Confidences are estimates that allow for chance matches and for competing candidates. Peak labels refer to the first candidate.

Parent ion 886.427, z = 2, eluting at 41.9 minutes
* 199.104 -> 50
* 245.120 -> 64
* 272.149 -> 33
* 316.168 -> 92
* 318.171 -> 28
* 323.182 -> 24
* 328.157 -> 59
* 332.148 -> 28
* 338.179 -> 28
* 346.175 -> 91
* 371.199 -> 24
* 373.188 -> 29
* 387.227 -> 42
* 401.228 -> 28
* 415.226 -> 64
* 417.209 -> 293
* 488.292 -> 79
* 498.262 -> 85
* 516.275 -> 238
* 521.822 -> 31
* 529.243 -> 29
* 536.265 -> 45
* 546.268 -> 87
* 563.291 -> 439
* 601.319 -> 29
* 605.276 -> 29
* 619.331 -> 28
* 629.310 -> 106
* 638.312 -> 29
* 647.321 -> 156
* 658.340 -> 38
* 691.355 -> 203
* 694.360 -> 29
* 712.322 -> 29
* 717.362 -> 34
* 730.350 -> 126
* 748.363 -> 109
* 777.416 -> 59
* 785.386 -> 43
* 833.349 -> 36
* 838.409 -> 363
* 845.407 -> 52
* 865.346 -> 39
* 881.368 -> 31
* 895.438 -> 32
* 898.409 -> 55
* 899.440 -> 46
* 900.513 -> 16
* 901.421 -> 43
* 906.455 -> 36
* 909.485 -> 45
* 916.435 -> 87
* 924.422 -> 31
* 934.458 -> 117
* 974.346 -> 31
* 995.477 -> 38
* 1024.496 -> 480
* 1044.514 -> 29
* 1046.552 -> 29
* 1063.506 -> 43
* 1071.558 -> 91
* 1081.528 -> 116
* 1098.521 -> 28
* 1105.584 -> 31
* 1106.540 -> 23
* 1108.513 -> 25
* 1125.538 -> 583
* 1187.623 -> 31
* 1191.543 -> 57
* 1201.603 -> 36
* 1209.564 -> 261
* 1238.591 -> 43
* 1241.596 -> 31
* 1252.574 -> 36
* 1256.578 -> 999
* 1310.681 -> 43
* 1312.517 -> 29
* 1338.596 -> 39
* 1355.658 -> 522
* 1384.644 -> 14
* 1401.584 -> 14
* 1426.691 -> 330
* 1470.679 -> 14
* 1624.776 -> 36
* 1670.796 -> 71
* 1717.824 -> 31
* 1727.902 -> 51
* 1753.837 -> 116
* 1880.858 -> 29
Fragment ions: 338.179 -> y(2)+, 563.291 -> y(4)+, 691.355 -> y(5)+, 838.409 -> y(6)+, 1024.496 -> y(7)+, 1125.538 -> y(8)+, 1256.578 -> y(9)+, 1355.658 -> y(10)+, 1426.691 -> y(11)+, 1670.796 -> y(13)+, 199.104 -> b(2)+, 346.175 -> b(3)+, 417.209 -> b(4)+, 516.275 -> b(5)+, 647.321 -> b(6)+, 748.363 -> b(7)+, 934.458 -> b(8)+, 1081.528 -> b(9)+, 1209.564 -> b(10)+, 546.268 -> y(4)-NH3+, 1108.513 -> y(8)-NH3+, 1238.591 -> y(9)-H2O+, 1338.596 -> y(10)-NH3+, 328.157 -> b(3)-H2O+, 498.262 -> b(5)-H2O+, 629.310 -> b(6)-H2O+, 730.350 -> b(7)-H2O+, 916.435 -> b(8)-H2O+, 1063.506 -> b(9)-H2O+, 1191.543 -> b(10)-H2O+, 318.171 -> a(3)+, 619.331 -> a(6)+, 906.455 -> a(8)+, 316.168 -> internal PFA, 373.188 -> internal FQP, 415.226 -> internal PFAV
Proposed peptide: TPFAVMTWFQPQYR
Confidence in the match: very high, 99%
Also possible: none found
Modifications: none | Formula: C85H118N20O20S | Share of listed intensity explained: 77% | Neutral mass: 1770.839 Da

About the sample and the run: The analysed material came from Klebsiella pneumoniae subsp. pneumoniae KP5-1. Shotgun proteomics of clinical Klebsiella pneumoniae isolates, comparing isolates that produce extended-spectrum beta-lactamase (ESBL) with non-producers. The digest was prepared with trypsin. Acquired on TripleTOF 5600.